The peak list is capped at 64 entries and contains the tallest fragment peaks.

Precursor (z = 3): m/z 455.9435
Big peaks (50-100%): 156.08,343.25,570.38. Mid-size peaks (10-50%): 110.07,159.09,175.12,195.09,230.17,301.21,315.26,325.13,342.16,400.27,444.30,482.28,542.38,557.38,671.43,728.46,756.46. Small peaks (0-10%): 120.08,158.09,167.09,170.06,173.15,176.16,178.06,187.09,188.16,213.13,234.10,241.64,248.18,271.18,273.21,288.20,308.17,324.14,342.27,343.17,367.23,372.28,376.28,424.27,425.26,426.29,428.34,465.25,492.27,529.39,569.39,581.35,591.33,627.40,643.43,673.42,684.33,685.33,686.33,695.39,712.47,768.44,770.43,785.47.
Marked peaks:
| m/z | ion |
|---|---|
| 343.25 | b1 |
| 110.07 | H immonium |
| 230.17 | intact tag |
| 482.28 | y4 |
| 444.30 | b2 |
| 315.26 | a1 |
| 175.12 | y1 |
| 671.43 | b4 |
| 557.38 | b3 |
| 785.47 | b5 |
| 288.20 | y2 |
| 425.26 | y3 |
| 426.29 | b2-H2O |
| 581.35 | y5 |
| 308.17 | int(GHL) |
| 465.25 | y4-NH3 |
| 695.39 | y6 |
| 643.43 | a4 |
| 768.44 | b5-NH3 |
| 158.09 | y1-NH3 |
| 213.13 | y3++ |
| 529.39 | a3 |
| 271.18 | y2-NH3 |
| 241.64 | y4++ |
Sequences that fit:
1. (tmt)-ITLNNVGHLR (near certain, 99%)
Mods: a TMT 6/10/11-plex tag on the N-terminus | Molecular formula: C57[13C]4H105N18[15N]O16 | Explained intensity: 41% | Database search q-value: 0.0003 | Protein match: G-protein-signaling modulator 1 (Gpsm1, Q6IR34) | Protein positions: 576-585 | Precursor neutral mass: 1364.809 Da | Order not fixed by the main ion series: none

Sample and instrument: The study covers Homo sapiens and Mus musculus. Conditions of this sample: method: TMT isobaric labelling, high pH reversed-phase fractionation, nanoLC-MS/MS DDA; fraction: fraction 3. Proteins were subjected to digestion with trypsin. Note that fragmentation was by HCD.